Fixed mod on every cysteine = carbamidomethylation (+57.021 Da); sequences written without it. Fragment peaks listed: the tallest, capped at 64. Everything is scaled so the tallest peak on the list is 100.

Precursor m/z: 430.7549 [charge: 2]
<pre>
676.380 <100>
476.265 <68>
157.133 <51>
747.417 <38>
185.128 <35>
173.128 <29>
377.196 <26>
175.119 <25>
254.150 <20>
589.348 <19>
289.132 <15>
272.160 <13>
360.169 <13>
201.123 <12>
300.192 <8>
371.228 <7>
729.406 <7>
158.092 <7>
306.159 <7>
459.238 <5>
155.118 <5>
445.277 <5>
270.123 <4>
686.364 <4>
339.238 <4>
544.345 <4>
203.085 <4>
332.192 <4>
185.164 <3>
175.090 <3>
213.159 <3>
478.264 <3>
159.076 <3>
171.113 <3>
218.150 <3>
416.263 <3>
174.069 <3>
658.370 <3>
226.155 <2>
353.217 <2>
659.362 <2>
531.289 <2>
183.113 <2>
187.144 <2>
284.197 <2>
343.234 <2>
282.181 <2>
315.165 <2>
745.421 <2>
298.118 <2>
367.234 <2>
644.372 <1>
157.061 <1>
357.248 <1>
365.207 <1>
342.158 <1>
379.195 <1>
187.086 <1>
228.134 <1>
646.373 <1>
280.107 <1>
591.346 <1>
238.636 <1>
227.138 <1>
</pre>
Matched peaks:
157.133 a2
158.092 y1-NH3
159.076 int. AS
171.113 int. VA
173.128 int. SI-CO
175.090 int. AM-CO
175.119 y1
183.113 int. SI-H2O
185.128 b2
185.164 int. IV-CO
201.123 int. SI
203.085 int. AM
213.159 int. IV
238.636 y4++
254.150 b3-H2O
272.160 b3
282.181 int. SIV-H2O
284.197 int. IVA
289.132 y2-NH3
300.192 int. SIV
306.159 y2
360.169 y3-NH3
365.207 y7-H2O++
367.234 b4-H2O
371.228 int. ASIV
377.196 y3
459.238 y4-NH3
476.265 y4
589.348 y5
658.370 y6-H2O
676.380 y6
729.406 y7-H2O
747.417 y7
Plausible peptides:
  LASIVAMR (confidence 99%)
Modifications: none
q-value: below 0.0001
From protein: Large ribosomal subunit protein uL13 (rplM, Q5LSS5)
Protein positions: 28-35
Neutral mass: 859.495 Da
Stretches of unproven order: none

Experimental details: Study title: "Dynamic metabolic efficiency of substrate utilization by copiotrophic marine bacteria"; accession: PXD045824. Species in the dataset: Alteromonas macleodii and Ruegeria pomeroyi DSS-3. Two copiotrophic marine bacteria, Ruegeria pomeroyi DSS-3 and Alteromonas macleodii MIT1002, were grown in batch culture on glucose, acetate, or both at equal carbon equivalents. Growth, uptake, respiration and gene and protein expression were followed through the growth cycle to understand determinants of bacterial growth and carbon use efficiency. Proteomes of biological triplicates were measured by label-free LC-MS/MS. Recorded for this sample: strain: DSS-3; material: cells; medium: glucose + acetate. enzyme=trypsin. Spectra from Orbitrap Fusion.